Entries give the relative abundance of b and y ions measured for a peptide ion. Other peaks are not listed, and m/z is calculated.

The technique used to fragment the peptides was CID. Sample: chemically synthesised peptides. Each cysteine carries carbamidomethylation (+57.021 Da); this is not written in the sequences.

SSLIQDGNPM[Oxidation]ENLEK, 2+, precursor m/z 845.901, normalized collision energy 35
(276.155, 2.7) (y2+)
(288.155, 7.4) (b3+)
(389.239, 4.7) (y3+)
(401.239, 12.9) (b4+)
(438.710, 0.5) (y7++)
(495.732, 0.6) (y8++)
(503.282, 11.1) (y4+)
(524.242, 0.2) (y9++)
(529.298, 6.3) (b5+)
(581.756, 0.6) (y10++)
(632.325, 8.9) (y5+)
(644.325, 14.0) (b6+)
(645.785, 10.4) (y11++)
(701.346, 3.8) (b7+)
(702.327, 24.0) (y12++)
(758.869, 13.4) (y13++)
(779.360, 4.8) (y6+)
(802.385, 1.6) (y14++)
(815.389, 26.3) (b8+)
(876.413, 100.0) (y7+)
(912.442, 1.0) (b9+)
(990.456, 14.1) (y8+)
(1047.478, 42.2) (y9+)
(1059.478, 4.0) (b10+)
(1162.505, 51.3) (y10+)
(1188.520, 7.6) (b11+)
(1290.563, 38.7) (y11+)
(1302.563, 4.5) (b12+)
(1403.647, 3.5) (y12+)
(1415.647, 6.9) (b13+)
(1516.731, 0.3) (y13+)
(1544.690, 8.0) (b14+)

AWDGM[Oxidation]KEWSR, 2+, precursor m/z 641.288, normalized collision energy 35
(258.124, 17.2) (b2+)
(262.151, 10.8) (y2+)
(353.155, 3.7) (b6++)
(353.188, 3.7) (y5++)
(373.151, 18.5) (b3+)
(430.172, 8.0) (b4+)
(448.230, 49.4) (y3+)
(455.216, 71.8) (y7++)
(512.729, 100.0) (y8++)
(554.232, 11.3) (b9++)
(577.208, 53.5) (b5+)
(577.273, 53.5) (y4+)
(605.769, 21.7) (y9++)
(705.302, 31.3) (b6+)
(705.368, 31.3) (y5+)
(834.345, 20.9) (b7+)
(852.403, 5.9) (y6+)
(909.425, 49.6) (y7+)
(1020.424, 10.7) (b8+)
(1024.452, 60.9) (y8+)
(1107.456, 14.3) (b9+)

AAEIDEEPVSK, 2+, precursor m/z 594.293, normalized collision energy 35
(234.145, 14.2) (y2+)
(272.124, 31.4) (b3+)
(333.213, 3.5) (y3+)
(385.208, 22.5) (b4+)
(402.193, 3.8) (y7++)
(430.266, 55.6) (y4+)
(458.735, 1.8) (y8++)
(500.235, 13.0) (b5+)
(523.256, 36.9) (y9++)
(558.775, 6.1) (y10++)
(559.309, 31.6) (y5+)
(629.278, 11.9) (b6+)
(688.351, 28.0) (y6+)
(758.320, 29.4) (b7+)
(803.378, 100.0) (y7+)
(855.373, 1.6) (b8+)
(916.462, 52.7) (y8+)
(954.441, 16.3) (b9+)
(1041.474, 8.8) (b10+)
(1045.505, 14.2) (y9+)
(1116.542, 0.2) (y10+)

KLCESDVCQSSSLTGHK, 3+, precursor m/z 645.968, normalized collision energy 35
(242.186, 9.1) (b2+)
(266.133, 5.8) (b4++)
(278.166, 8.1) (y5++)
(284.172, 12.1) (y2+)
(321.682, 0.6) (y6++)
(341.193, 23.5) (y3+)
(365.198, 13.8) (y7++)
(367.163, 3.6) (b6++)
(402.217, 19.7) (b3+)
(408.714, 19.7) (y8++)
(416.697, 29.6) (b7++)
(442.241, 19.6) (y4+)
(472.743, 5.8) (y9++)
(531.260, 22.8) (b4+)
(552.759, 53.9) (y10++)
(555.325, 31.4) (y5+)
(602.293, 100.0) (y11++)
(604.258, 41.5) (b10++)
(642.357, 3.5) (y6+)
(659.806, 2.6) (y12++)
(691.290, 5.0) (b12++)
(703.322, 15.7) (y13++)
(729.389, 57.7) (y7+)
(733.319, 72.7) (b6+)
(798.356, 19.3) (b14++)
(816.421, 89.2) (y8+)
(826.866, 2.0) (b15++)
(832.387, 87.0) (b7+)
(847.859, 60.3) (y15++)
(895.396, 31.6) (b16++)
(904.401, 71.8) (y16++)
(944.480, 41.3) (y9+)
(992.418, 30.3) (b8+)
(1104.510, 5.3) (y10+)
(1120.476, 5.5) (b9+)
(1203.579, 2.7) (y11+)
(1207.508, 3.2) (b10+)
(1318.606, 1.2) (y12+)
(1381.572, 1.0) (b12+)
(1405.638, 0.7) (y13+)
(1652.725, 1.2) (b15+)

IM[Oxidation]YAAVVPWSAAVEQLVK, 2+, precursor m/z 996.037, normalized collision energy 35
(359.265, 0.2) (y3+)
(424.190, 1.2) (b3+)
(487.324, 1.1) (y4+)
(495.227, 2.0) (b4+)
(565.814, 0.1) (y10++)
(566.264, 3.8) (b5+)
(614.340, 0.2) (y11++)
(616.366, 1.9) (y5+)
(663.874, 0.2) (y12++)
(665.333, 23.1) (b6+)
(713.409, 0.1) (y13++)
(715.435, 1.5) (y6+)
(764.401, 33.0) (b7+)
(784.446, 0.1) (y15++)
(786.472, 2.4) (y7+)
(857.509, 2.6) (y8+)
(861.454, 0.9) (b8+)
(865.977, 1.2) (y16++)
(939.495, 0.4) (y17++)
(944.541, 2.4) (y9+)
(1047.533, 1.2) (b9+)
(1130.620, 1.5) (y10+)
(1134.565, 1.2) (b10+)
(1205.602, 1.0) (b11+)
(1227.673, 100.0) (y11+)
(1276.639, 0.8) (b12+)
(1326.742, 26.8) (y12+)
(1375.708, 1.3) (b13+)
(1425.810, 7.1) (y13+)
(1496.847, 4.0) (y14+)
(1504.750, 0.6) (b14+)
(1567.884, 1.6) (y15+)
(1632.809, 0.2) (b15+)
(1730.948, 1.8) (y16+)
(1745.893, 0.4) (b16+)
(1844.962, 0.5) (b17+)

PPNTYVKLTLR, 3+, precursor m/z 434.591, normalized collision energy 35
(175.119, 4.1) (y1+)
(195.113, 1.2) (b2+)
(195.129, 1.2) (y3++)
(251.671, 5.6) (y4++)
(288.203, 8.0) (y2+)
(309.156, 1.8) (b3+)
(315.719, 13.6) (y5++)
(365.253, 3.3) (y6++)
(389.251, 42.3) (y3+)
(400.719, 2.4) (b7++)
(410.203, 6.5) (b4+)
(446.784, 0.8) (y7++)
(457.261, 11.2) (b8++)
(497.308, 3.9) (y8++)
(502.335, 72.1) (y4+)
(507.785, 0.6) (b9++)
(554.330, 15.3) (y9++)
(564.327, 1.3) (b10++)
(573.267, 17.1) (b5+)
(602.856, 100.0) (y10++)
(630.430, 20.9) (y5+)
(672.335, 36.6) (b6+)
(729.498, 4.6) (y6+)
(800.430, 9.5) (b7+)
(892.561, 1.7) (y7+)
(913.514, 0.3) (b8+)
(993.609, 2.0) (y8+)
(1014.562, 0.1) (b9+)
(1107.652, 0.1) (y9+)

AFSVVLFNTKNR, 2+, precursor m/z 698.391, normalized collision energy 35
(219.113, 3.3) (b2+)
(289.162, 12.1) (y2+)
(306.145, 9.0) (b3+)
(390.212, 2.0) (y6++)
(405.213, 7.7) (b4+)
(417.257, 6.3) (y3+)
(446.754, 3.6) (y7++)
(496.288, 14.9) (y8++)
(504.282, 6.9) (b5+)
(518.305, 16.0) (y4+)
(545.822, 13.5) (y9++)
(554.313, 8.1) (b10++)
(589.338, 50.2) (y10++)
(611.335, 3.2) (b11++)
(617.366, 7.9) (b6+)
(632.347, 42.1) (y5+)
(662.872, 12.8) (y11++)
(764.434, 3.4) (b7+)
(779.416, 87.5) (y6+)
(878.477, 1.4) (b8+)
(892.500, 100.0) (y7+)
(979.525, 2.8) (b9+)
(991.568, 55.6) (y8+)
(1090.637, 8.4) (y9+)
(1107.620, 1.8) (b10+)
(1177.669, 9.8) (y10+)
(1221.663, 4.3) (b11+)

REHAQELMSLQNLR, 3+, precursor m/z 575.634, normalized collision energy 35
(175.119, 5.6) (y1+)
(212.109, 1.6) (b3++)
(286.151, 4.7) (b2+)
(288.203, 5.8) (y2+)
(311.656, 14.6) (b5++)
(322.198, 5.2) (y5++)
(365.714, 5.0) (y6++)
(376.178, 64.1) (b6++)
(402.246, 20.2) (y3+)
(423.210, 13.3) (b3+)
(431.234, 10.7) (y7++)
(432.720, 100.0) (b7++)
(487.776, 15.2) (y8++)
(494.247, 14.0) (b4+)
(498.240, 44.1) (b8++)
(530.305, 64.0) (y4+)
(541.756, 39.1) (b9++)
(552.298, 19.1) (y9++)
(598.298, 14.4) (b10++)
(616.327, 3.4) (y10++)
(622.306, 20.4) (b5+)
(643.389, 22.4) (y5+)
(662.327, 19.6) (b11++)
(719.349, 13.6) (b12++)
(720.375, 4.7) (y12++)
(730.421, 89.2) (y6+)
(751.348, 11.2) (b6+)
(775.891, 21.4) (b13++)
(861.461, 54.3) (y7+)
(864.432, 19.4) (b7+)
(974.545, 7.6) (y8+)
(995.473, 4.8) (b8+)
(1082.505, 2.0) (b9+)
(1103.588, 3.4) (y9+)
(1195.589, 1.3) (b10+)

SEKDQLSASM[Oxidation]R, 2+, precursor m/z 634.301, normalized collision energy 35
(217.082, 1.7) (b2+)
(322.154, 2.4) (y2+)
(340.673, 0.3) (y6++)
(345.177, 10.6) (b3+)
(351.177, 0.1) (b6++)
(409.186, 13.3) (y3+)
(430.211, 0.1) (b8++)
(460.204, 26.7) (b4+)
(462.216, 0.6) (y8++)
(480.223, 16.9) (y4+)
(526.264, 100.0) (y9++)
(547.245, 0.6) (b10++)
(567.255, 63.0) (y5+)
(588.262, 12.4) (b5+)
(590.785, 7.0) (y10++)
(680.340, 32.5) (y6+)
(701.346, 26.7) (b6+)
(788.378, 7.7) (b7+)
(808.398, 34.7) (y7+)
(859.416, 25.5) (b8+)
(923.425, 56.0) (y8+)
(946.448, 2.4) (b9+)
(1051.520, 5.5) (y9+)
(1093.483, 2.3) (b10+)
(1180.563, 0.1) (y10+)

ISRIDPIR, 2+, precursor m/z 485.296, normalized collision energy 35
(175.119, 5.5) (y1+)
(201.123, 0.5) (b2+)
(288.203, 0.2) (y2+)
(293.171, 0.1) (b5++)
(341.698, 0.5) (b6++)
(357.224, 1.8) (b3+)
(385.238, 90.2) (y6++)
(385.256, 90.2) (y3+)
(398.240, 0.3) (b7++)
(428.754, 0.4) (y7++)
(470.309, 1.1) (b4+)
(500.283, 0.6) (y4+)
(585.336, 100.0) (b5+)
(613.367, 1.6) (y5+)
(682.388, 0.7) (b6+)
(769.468, 0.2) (y6+)
(795.472, 6.6) (b7+)
(856.500, 0.1) (y7+)

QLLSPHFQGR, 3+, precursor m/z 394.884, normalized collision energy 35
(175.119, 1.7) (y1+)
(232.140, 0.8) (y2+)
(254.137, 1.2) (y4++)
(322.667, 29.9) (y5++)
(355.234, 1.5) (b3+)
(360.199, 32.9) (y3+)
(371.193, 82.9) (y6++)
(412.227, 0.2) (b7++)
(414.709, 100.0) (y7++)
(442.266, 0.8) (b4+)
(471.251, 30.3) (y8++)
(476.256, 0.7) (b8++)
(504.767, 0.9) (b9++)
(507.267, 10.9) (y4+)
(527.793, 3.0) (y9++)
(539.319, 8.0) (b5+)
(644.326, 1.0) (y5+)
(676.378, 0.7) (b6+)
(741.379, 0.4) (y6+)

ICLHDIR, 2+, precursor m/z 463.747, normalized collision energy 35
(175.119, 3.8) (y1+)
(270.648, 1.6) (y4++)
(274.122, 16.3) (b2+)
(288.203, 100.0) (y2+)
(320.150, 0.1) (b5++)
(327.190, 2.3) (y5++)
(376.692, 0.4) (b6++)
(387.206, 5.6) (b3+)
(403.230, 6.4) (y3+)
(407.205, 23.3) (y6++)
(524.265, 4.9) (b4+)
(540.289, 18.0) (y4+)
(639.292, 88.6) (b5+)
(653.373, 45.8) (y5+)
(752.376, 2.3) (b6+)
(813.404, 3.2) (y6+)

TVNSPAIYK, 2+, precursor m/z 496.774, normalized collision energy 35
(147.113, 0.9) (y1+)
(201.123, 26.1) (b2+)
(296.179, 0.5) (y5++)
(310.176, 4.9) (y2+)
(315.166, 3.0) (b3+)
(339.695, 1.1) (y6++)
(396.716, 13.9) (y7++)
(402.198, 2.4) (b4+)
(423.260, 1.3) (y3+)
(446.250, 2.0) (y8++)
(570.288, 1.0) (b6+)
(591.350, 6.1) (y5+)
(678.382, 9.7) (y6+)
(683.372, 2.4) (b7+)
(792.425, 100.0) (y7+)
(846.436, 1.9) (b8+)
(891.493, 0.4) (y8+)

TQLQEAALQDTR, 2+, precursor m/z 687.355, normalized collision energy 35
(230.114, 34.9) (b2+)
(276.167, 34.8) (y2+)
(343.198, 19.6) (b3+)
(352.190, 1.1) (y6++)
(391.194, 46.3) (y3+)
(452.230, 0.4) (y8++)
(471.256, 16.4) (b4+)
(516.259, 0.3) (y9++)
(519.252, 88.7) (y4+)
(572.801, 15.2) (y10++)
(600.299, 34.0) (b5+)
(632.336, 73.9) (y5+)
(636.831, 3.1) (y11++)
(671.336, 36.8) (b6+)
(703.373, 74.7) (y6+)
(742.373, 37.4) (b7+)
(774.410, 78.8) (y7+)
(855.457, 58.0) (b8+)
(903.453, 75.2) (y8+)
(983.516, 36.1) (b9+)
(1031.512, 66.3) (y9+)
(1098.543, 27.9) (b10+)
(1144.596, 100.0) (y10+)
(1199.590, 11.8) (b11+)
(1272.654, 0.7) (y11+)